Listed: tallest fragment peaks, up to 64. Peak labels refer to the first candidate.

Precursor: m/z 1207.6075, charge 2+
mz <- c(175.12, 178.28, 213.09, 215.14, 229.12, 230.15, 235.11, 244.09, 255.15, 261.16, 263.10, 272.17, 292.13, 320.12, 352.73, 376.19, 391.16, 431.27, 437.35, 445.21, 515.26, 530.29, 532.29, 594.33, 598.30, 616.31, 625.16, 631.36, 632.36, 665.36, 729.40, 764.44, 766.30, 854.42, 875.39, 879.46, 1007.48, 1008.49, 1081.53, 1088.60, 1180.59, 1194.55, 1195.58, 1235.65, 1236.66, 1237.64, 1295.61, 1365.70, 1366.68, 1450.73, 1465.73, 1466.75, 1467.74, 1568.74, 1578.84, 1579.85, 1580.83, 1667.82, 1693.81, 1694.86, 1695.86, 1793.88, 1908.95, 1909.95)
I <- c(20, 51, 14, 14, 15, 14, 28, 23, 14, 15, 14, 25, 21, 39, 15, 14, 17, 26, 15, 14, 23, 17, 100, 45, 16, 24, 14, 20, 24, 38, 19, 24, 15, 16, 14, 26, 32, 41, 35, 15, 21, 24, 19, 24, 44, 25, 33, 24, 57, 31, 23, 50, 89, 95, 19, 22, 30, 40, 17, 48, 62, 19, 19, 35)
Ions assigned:
  431.27 y4
  594.33 y5
  665.36 y6
  764.44 y7
  879.46 y8
  1081.53 y10
  1180.59 y11
  1295.61 y12
  1568.74 y15
  1667.82 y16
  235.11 b2
  292.13 b3
  515.26 b6-18
  616.31 b7-18
  729.40 b8-18
Proposed peptides:
  SFGVAATLVTTADVSDDVAYNVAK (confidence 0.90)
Mods: none; Theoretical neutral mass: 2413.2013 Da; Mass error: -0.3 ppm; Share of listed intensity explained: 27%; Bonds covered: 12 of 23; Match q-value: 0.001; Order not shown by the fragments: S1-F2, V4-L8, T10-A12, S15-D16, N21-K24

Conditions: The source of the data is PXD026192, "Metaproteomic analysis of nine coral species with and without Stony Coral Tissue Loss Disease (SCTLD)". The enzyme used for digestion was trypsin. Mass spectrometer: Orbitrap Fusion Lumos.